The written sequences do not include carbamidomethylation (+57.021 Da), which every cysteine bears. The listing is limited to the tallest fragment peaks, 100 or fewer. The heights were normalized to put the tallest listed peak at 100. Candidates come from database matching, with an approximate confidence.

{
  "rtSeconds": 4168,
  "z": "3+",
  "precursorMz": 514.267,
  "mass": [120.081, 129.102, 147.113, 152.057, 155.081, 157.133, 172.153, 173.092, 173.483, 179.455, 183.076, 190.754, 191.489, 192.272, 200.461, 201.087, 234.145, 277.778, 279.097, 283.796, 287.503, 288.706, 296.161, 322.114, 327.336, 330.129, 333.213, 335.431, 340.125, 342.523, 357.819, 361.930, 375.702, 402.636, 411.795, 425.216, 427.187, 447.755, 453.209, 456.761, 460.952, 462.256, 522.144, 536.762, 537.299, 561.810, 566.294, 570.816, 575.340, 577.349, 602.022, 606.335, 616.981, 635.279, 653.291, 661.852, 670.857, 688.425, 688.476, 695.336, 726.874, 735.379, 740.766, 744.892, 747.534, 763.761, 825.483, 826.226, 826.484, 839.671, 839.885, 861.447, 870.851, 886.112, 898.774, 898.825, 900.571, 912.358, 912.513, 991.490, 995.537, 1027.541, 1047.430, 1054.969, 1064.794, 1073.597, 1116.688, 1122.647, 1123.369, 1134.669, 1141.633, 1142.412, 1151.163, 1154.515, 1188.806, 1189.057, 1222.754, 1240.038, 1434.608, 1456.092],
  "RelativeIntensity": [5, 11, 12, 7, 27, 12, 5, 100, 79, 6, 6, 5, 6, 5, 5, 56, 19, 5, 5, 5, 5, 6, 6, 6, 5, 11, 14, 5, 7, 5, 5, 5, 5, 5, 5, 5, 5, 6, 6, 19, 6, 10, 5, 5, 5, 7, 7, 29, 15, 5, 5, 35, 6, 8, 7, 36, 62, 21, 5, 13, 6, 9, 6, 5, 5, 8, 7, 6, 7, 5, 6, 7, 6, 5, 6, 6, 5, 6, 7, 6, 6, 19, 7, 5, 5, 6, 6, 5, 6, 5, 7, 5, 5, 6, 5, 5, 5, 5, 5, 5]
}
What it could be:
* AEEAIDSHLLEVSK (99%)
Formula: C66H109N17O25 | Calculated monoisotopic mass: 1539.7781 Da | Cleavages seen: 13 of 13 | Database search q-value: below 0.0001 | Stretches of unproven order: none
Annotated peaks:
ion	m/z
a2	173.092
y12 2+	670.857
b2	201.087
y12-H2O 2+	661.852
y11 2+	606.335
y10 2+	570.816
y6	688.425
y9	1027.541
y8 2+	456.761
y2	234.145
y5	575.340
y3	333.213
y1	147.113
b3	330.129
y1-H2O	129.102
y4	462.256
y13 2+	735.379
y10-H2O 2+	561.810
y7 13C	826.484
y7	825.483
DSH internal	340.125
y8	912.513
b2-H2O	183.076
IDSH internal	453.209
DSH-H2O internal	322.114
y8-H2O 2+	447.755
b8 2+	427.187

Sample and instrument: Organism: Chlamydomonas reinhardtii. Sample conditions: material: soluble secretome of mating gametes; extract: SDS-PAGE gel slice, tryptic digest. Proteins were digested with trypsin. Spectra from Orbitrap Fusion, fragmentation method HCD.